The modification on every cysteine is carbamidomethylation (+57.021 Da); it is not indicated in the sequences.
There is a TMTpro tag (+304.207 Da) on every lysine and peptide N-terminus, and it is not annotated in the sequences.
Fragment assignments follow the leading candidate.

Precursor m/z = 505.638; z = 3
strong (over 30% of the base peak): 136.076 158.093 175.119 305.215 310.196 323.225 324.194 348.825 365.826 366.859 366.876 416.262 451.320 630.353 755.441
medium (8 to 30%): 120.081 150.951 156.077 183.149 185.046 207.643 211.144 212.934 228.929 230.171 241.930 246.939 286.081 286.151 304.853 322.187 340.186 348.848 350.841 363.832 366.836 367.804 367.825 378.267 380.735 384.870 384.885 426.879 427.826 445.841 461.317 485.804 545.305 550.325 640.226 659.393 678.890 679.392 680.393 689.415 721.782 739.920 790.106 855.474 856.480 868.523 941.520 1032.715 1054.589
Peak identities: {"175.119": "y1", "755.441": "y6", "324.194": "b3++", "416.262": "y3", "158.093": "y1-NH3", "630.353": "b3-NH3", "305.215": "tag ion", "868.523": "y7", "340.186": "EIP internal", "545.305": "y4", "550.325": "b7++", "485.804": "b6++", "1054.589": "y9", "286.151": "y2-NH3", "380.735": "b4++", "461.317": "b1"}
Best match: RGEIPLELQR (confident)
Modified residues: only the fixed ones; Formula: C60[13C]7H116N18[15N]2O19; Calculated mass: 1513.8901 Da; Explained intensity: 34%; Backbone bonds with an ion: 6 of 9; From protein: UBX domain-containing protein 2B (Ubxn2b, P0C627); Order not fixed by the main ion series: G2-E3, P5-L6, L8-Q9

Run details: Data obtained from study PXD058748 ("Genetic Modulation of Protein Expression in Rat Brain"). Origin (species): Rattus norvegicus. Recorded for this sample: material: whole brain. Digestion enzyme: trypsin. MS2 spectra: HCD, acquired on Orbitrap Fusion.